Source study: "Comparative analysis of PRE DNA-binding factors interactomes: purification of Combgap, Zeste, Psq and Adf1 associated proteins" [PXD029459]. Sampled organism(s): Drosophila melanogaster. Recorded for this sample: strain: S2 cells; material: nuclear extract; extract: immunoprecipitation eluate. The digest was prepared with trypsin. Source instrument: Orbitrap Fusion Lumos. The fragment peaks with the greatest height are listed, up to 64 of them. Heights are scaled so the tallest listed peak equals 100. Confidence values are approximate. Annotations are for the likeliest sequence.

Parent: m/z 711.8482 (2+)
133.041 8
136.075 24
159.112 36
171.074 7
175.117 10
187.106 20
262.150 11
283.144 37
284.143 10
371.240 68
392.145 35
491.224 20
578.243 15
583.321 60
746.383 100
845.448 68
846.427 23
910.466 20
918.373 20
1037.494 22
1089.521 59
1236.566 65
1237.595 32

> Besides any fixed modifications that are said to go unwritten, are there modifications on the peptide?
No reportable modification.

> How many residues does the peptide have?
It contains 12 residues.

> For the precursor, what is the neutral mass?
Neutral mass: 1421.682 Da; formula: (m/z − 1.00728) × 2.

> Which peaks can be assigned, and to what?
175.117 -> y1+ +R, 371.240 -> y3+ +PV, 583.321 -> y5+ +PD, 746.383 -> y6+ +Y, 845.448 -> y7+ +V, 1089.521 -> y9+ +DE, 1236.566 -> y10+ +F, 187.106 -> b2+ +SV, 578.243 -> b5+ +FDE, 159.112 -> a2+, 392.145 -> int(FDE), 136.075 -> Y immonium

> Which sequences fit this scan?
SVFDEVYPDPVR (very strong, 99%)

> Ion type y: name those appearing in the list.
y1, y3, y5, y6, y7, y9 and y10.

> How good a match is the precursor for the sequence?
That is an error of -0.6 ppm, since the calculated m/z is 711.8486.

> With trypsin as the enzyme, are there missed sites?
Missed sites: 0.